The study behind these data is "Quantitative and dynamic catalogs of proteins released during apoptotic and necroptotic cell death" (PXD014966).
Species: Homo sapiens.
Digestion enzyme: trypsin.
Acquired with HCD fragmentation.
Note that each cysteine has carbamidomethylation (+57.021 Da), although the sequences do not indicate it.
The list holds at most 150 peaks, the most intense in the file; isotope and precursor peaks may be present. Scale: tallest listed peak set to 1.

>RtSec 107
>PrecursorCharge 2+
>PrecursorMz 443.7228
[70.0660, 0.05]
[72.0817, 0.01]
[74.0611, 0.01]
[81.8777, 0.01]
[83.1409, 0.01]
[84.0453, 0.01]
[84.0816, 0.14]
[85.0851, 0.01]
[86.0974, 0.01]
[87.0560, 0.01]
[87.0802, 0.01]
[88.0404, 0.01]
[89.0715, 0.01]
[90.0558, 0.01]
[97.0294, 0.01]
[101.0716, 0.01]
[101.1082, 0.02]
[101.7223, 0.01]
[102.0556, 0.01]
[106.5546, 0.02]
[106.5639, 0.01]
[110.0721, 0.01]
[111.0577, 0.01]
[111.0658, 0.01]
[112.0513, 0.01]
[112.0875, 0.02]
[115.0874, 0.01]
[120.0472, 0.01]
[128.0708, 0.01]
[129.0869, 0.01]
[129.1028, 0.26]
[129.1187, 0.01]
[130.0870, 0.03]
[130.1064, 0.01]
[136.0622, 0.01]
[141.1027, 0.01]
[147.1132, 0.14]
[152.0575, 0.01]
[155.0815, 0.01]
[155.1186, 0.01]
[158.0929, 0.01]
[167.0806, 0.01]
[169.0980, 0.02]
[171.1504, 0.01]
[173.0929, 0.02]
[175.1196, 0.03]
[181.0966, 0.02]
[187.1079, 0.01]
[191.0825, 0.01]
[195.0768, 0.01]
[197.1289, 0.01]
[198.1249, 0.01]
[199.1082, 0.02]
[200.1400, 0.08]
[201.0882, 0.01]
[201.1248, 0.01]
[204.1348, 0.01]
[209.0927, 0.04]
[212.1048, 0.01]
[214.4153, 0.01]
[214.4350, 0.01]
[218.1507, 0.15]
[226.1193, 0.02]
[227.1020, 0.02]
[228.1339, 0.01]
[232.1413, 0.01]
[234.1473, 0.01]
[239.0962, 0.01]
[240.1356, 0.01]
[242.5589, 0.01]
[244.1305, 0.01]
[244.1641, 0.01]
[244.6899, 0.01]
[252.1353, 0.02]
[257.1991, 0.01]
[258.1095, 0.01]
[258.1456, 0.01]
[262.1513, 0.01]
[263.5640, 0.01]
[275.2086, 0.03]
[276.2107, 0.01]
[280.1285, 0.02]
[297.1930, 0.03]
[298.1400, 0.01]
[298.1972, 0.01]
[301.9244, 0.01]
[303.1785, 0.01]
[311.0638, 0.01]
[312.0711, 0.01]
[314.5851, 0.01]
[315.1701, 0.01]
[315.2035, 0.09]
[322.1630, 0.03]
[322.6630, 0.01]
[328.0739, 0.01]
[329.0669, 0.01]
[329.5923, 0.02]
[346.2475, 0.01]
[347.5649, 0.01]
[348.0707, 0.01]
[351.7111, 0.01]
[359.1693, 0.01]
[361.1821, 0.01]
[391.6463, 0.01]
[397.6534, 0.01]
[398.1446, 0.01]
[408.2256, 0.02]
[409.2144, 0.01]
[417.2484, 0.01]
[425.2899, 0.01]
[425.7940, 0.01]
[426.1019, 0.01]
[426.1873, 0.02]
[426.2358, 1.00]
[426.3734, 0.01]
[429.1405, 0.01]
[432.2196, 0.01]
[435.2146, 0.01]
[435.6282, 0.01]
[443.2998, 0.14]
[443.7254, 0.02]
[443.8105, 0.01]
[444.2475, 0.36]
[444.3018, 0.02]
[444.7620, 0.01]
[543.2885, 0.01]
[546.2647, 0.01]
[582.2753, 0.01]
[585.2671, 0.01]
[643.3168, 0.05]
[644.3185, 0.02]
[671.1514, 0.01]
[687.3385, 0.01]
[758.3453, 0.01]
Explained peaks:
- 175.1196: y1 +R
- 232.1413: y2 +G
- 361.1821: y3 +E
- 432.2196: y4 +A
- 546.2647: y5 +N
- 643.3168: y6 +P
- 322.1630: y6++
- 758.3453: y7 +D
- 244.1305: b2 +KD
- 158.0929: y1-NH3
- 226.1193: b2-H2O
- 227.1020: b2-NH3
- 101.1082: a1
- 435.2146: prec-NH3++
- 443.7254: prec++
- 70.0660: imm P
- 84.0453: imm E-H2O
- 84.0816: imm K-NH3
- 87.0560: imm N
- 88.0404: imm D
- 102.0556: imm E
- 112.0875: imm R-NH3
- 85.0851: imm K-NH3 13C
- 322.6630: y6++ 13C
- 644.3185: y6 13C
Proposed peptide: KDPNAEGR (probable, 90%)
Elemental formula: C35H59N13O14 | Monoisotopic mass: 885.4304 Da | Matched intensity: 14% | Protein match: Activating signal cointegrator 1 complex subunit 1 (ASCC1, Q8N9N2) | Location: 315-322 | Order not shown by the fragments: none